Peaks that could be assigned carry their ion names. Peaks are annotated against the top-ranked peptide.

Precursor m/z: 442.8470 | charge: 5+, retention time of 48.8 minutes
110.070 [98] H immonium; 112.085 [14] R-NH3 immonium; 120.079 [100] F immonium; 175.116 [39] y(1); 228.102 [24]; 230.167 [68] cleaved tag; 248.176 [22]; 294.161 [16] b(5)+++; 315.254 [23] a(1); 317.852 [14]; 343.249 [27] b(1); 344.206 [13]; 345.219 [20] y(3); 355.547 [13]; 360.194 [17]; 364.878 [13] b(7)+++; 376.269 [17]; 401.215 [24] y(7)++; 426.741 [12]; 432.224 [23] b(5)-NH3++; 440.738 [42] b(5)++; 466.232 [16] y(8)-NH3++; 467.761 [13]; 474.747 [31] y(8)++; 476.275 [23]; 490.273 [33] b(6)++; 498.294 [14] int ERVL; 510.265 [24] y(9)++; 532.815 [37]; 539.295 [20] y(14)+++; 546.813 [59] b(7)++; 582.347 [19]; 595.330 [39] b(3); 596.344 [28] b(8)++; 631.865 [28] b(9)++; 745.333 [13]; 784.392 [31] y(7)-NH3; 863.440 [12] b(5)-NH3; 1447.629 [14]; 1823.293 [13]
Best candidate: (tmt)-LHDERVLVAFGQRDGIR
Confidence in the match: 99%
Mods: a TMT 6/10/11-plex tag on the N-terminus | Chemical formula: C94[13C]4H161N30[15N]O27 | Precursor mass error: -13.4 ppm | Matched intensity: 76% | Backbone bonds with an ion: 10 of 16 | Organism: Mus musculus | Observed mass: 2209.199 Da

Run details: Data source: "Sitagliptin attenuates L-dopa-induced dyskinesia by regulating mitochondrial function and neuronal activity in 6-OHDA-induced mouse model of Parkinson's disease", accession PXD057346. The specimen is from Mus musculus. Recorded for this sample: run type: fraction series; material: striatum; mixed conditions: vehicle + L-dopa and sitagliptin + L-dopa; fraction: fraction 07. The proteins were cleaved with trypsin. Instrument: Orbitrap Exploris 240 (fragmentation by HCD).